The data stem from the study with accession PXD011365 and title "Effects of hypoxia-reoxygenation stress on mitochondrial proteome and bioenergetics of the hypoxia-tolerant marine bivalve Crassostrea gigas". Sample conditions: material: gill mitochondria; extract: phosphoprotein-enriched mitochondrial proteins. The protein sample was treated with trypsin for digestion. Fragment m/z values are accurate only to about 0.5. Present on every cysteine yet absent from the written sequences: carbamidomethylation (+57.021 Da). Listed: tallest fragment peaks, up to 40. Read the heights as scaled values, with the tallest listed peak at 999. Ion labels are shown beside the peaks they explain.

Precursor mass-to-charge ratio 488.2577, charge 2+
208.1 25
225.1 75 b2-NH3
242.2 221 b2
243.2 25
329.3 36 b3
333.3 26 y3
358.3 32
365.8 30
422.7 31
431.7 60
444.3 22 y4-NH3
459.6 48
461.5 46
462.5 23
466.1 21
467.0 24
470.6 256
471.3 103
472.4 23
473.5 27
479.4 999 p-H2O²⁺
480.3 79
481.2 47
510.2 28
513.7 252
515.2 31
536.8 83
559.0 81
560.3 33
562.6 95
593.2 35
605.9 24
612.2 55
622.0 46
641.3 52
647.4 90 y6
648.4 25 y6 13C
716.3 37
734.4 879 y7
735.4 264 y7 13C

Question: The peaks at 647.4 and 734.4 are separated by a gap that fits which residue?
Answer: Peak-to-peak difference 87.0; matches serine (S), residue mass 87.0.

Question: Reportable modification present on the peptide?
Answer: No, none to report.

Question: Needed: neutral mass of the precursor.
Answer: (m/z − 1.00728) × 2 = 974.501 Da.

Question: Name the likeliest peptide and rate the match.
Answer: LQSSVQEGK
Confidence: firm, 99%

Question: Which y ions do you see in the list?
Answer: y3, y6 and y7.